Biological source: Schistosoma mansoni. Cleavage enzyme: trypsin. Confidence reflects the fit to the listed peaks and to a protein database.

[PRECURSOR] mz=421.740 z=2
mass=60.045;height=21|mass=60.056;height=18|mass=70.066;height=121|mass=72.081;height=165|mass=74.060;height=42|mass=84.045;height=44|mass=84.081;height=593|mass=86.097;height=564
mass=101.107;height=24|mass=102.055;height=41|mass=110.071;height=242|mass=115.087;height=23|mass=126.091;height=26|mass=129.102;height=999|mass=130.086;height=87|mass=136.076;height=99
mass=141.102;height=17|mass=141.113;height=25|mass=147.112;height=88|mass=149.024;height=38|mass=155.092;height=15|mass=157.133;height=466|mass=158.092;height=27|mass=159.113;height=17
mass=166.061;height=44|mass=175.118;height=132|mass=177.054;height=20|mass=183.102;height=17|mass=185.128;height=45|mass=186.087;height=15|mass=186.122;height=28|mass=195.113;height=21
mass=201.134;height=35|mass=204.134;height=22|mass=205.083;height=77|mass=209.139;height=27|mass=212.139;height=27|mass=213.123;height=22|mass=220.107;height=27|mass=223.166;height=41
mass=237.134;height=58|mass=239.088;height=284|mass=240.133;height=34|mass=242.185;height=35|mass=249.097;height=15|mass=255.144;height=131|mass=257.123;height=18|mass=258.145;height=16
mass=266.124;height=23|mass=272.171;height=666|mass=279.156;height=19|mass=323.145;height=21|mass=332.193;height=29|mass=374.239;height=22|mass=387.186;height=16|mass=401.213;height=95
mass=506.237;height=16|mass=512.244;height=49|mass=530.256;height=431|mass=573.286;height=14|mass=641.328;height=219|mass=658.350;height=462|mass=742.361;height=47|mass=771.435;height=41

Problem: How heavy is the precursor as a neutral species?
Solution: 841.465 Da = 2 × (m/z − 1.00728).

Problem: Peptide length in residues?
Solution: Length: 7 residues.

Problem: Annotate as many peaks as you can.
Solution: y1 175.118, y2 272.171, y3 401.213, y4 530.256, y5 658.350, y6 771.435, b2 185.128, y1-NH3 158.092, y2-NH3 255.144, y4-H2O 512.244, y5-NH3 641.328, b4-NH3++ 213.123, a2 157.133, KE-H2O internal 240.133, LK internal 242.185, KE internal 258.145, KEE internal 387.186, imm. P 70.066, imm. E-H2O 84.045, imm. K-NH3 84.081, imm. L/I 86.097, imm. K 101.107, imm. E 102.055

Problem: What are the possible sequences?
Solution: ALKEEPR
Est. probability: 0.99

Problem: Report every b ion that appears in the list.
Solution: b2.

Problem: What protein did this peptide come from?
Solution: Large ribosomal subunit protein uL11 (G4V9G5), residues 84 to 90.

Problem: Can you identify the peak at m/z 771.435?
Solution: At m/z 771.435 the ion is y6, which denotes the last 6 residues (LKEEPR), charge 1+.